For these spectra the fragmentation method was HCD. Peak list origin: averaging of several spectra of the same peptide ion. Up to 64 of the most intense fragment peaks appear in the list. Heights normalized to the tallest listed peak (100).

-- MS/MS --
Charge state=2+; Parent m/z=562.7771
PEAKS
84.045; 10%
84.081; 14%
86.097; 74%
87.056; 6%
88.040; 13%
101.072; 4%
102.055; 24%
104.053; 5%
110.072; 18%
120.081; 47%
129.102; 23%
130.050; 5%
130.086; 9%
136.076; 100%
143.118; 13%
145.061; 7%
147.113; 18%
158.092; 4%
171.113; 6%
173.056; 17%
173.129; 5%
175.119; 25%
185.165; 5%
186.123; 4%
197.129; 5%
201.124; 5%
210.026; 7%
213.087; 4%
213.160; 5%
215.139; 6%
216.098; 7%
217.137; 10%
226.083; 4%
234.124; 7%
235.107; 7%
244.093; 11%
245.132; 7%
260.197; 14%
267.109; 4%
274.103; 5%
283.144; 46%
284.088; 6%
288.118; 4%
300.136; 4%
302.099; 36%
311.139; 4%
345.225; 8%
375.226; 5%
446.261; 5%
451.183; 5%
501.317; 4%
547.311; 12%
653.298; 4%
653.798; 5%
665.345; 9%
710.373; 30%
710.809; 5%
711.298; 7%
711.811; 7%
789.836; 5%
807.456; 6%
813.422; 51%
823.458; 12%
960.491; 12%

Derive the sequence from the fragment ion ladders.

The neutral mass of the precursor (m/z 562.7771, 2+) is 1123.540 Da.

The y ions, taken from the C-terminus, build up from water plus a proton (19.018):
y1 147.113: +128.095 = K
y2 260.197: +113.084 = L/I
y3 375.226: +115.029 = D
y4 446.261: +71.035 = A
y5 547.311: +101.050 = T
y6 710.373: +163.062 = Y
y7 823.458: +113.085 = L/I
Final y -> MH+: 301.09 = perhaps D + W (order unknown)

In the b series, reading runs from the N-terminus and begins at a proton (1.007):
b2 173.056: +172.049 = perhaps D + G (order unknown)
b3 302.099: +129.043 = E

Result: (172.049 Da)ELYTADLK, incomplete where a mass is shown. L = Leu or Ile.

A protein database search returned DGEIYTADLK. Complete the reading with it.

Gap 172.049 -> DG (172.048)
Calculated mass 1123.540 Da; observed 1123.540 Da.

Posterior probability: 99%
Assigned peaks:
y(1) +K 147.113
y(2) +L 260.197
y(3) +D 375.226
y(4) +A 446.261
y(5) +T 547.311
y(6) +Y 710.373
y(7) +I 823.458
b(2) +DG 173.056
b(3) +E 302.099
y(1)-H2O 129.102
y(1)-NH3 130.086
b(3)-H2O 284.088
a(1) 88.040
a(2) 145.061
a(3) 274.103
internal TAD 288.118
internal YTAD 451.183
imm(E-H2O) 84.045
imm(K-NH3) 84.081
imm(L/I) 86.097
imm(E) 102.055
imm(Y) 136.076